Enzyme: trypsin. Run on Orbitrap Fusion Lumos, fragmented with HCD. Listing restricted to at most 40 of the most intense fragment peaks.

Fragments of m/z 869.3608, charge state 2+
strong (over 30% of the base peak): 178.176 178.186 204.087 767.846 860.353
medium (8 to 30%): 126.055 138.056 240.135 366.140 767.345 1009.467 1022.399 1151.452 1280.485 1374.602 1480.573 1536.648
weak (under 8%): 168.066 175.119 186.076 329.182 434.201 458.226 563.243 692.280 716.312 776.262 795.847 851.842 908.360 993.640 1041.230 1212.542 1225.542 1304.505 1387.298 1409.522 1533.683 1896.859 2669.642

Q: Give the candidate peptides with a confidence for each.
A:
1. EKAEEEGGSEEEGSDR (99%)

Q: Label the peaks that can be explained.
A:
* 860.353 = prec-H2O^2
* 1022.399 = y10
* 1480.573 = y14
* 1151.452 = y11
* 240.135 = b2-H2O
* 1280.485 = y12
* 716.312 = b6
* 329.182 = b3
* 434.201 = y4
* 1409.522 = y13
* 1304.505 = b12
* 458.226 = b4
* 692.280 = y6
* 175.119 = y1
* 563.243 = y5
* 908.360 = y8

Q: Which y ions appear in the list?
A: y1, y4, y5, y6, y8, y10, y11, y12, y13 and y14.

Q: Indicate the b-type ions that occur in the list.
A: b3, b4, b6 and b12.

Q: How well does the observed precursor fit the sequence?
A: +5.6 ppm, based on a calculated m/z of 869.3559.

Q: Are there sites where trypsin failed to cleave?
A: After K2; 1 in total.